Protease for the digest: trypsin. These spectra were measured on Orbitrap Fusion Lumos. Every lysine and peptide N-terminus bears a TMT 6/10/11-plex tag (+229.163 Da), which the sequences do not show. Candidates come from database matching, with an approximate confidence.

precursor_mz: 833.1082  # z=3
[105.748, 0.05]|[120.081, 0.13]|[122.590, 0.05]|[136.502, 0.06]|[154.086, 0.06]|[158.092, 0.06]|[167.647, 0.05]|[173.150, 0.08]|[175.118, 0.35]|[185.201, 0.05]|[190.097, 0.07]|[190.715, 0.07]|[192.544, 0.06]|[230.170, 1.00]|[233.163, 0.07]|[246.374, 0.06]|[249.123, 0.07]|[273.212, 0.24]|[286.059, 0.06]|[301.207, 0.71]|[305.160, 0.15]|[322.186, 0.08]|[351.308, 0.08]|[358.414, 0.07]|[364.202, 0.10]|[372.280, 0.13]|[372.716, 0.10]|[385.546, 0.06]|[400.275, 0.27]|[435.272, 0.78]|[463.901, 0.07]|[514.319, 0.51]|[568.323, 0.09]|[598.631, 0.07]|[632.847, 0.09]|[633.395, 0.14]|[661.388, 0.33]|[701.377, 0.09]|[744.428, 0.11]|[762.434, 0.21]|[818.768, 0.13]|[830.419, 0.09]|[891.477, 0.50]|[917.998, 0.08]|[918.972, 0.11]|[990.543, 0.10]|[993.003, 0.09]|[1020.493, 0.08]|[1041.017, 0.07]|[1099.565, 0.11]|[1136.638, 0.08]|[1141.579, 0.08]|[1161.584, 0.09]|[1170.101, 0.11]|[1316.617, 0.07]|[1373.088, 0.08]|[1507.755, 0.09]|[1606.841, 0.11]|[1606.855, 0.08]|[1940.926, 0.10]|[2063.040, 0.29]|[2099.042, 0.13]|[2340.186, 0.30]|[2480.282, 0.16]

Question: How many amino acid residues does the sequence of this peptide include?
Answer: It has 17 residues.

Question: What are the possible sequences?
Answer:
1) AVNFTEVNEENKNDLFR: 0.99

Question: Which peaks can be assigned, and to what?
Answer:
  120.081 imm. F
  158.092 y1-NH3
  175.118 y1
  230.170 whole tag
  249.123 FT internal
  273.212 a1
  301.207 b1
  305.160 y2-NH3
  322.186 y2
  372.280 a2
  400.275 b2
  435.272 y3
  514.319 b3
  568.323 y7^2
  632.847 y8^2
  633.395 a4
  661.388 b4
  701.377 NKND internal
  744.428 b5-H2O
  762.434 b5
  891.477 b6
  918.972 y13^2
  990.543 b7
  1041.017 y15-NH3^2
  1507.755 y10
  1606.841 y11
  2063.040 b14

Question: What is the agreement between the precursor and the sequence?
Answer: The error is +0.5 ppm relative to the theoretical m/z of 833.1078.

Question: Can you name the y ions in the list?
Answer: y1, y2, y3, y7, y8, y10, y11 and y13.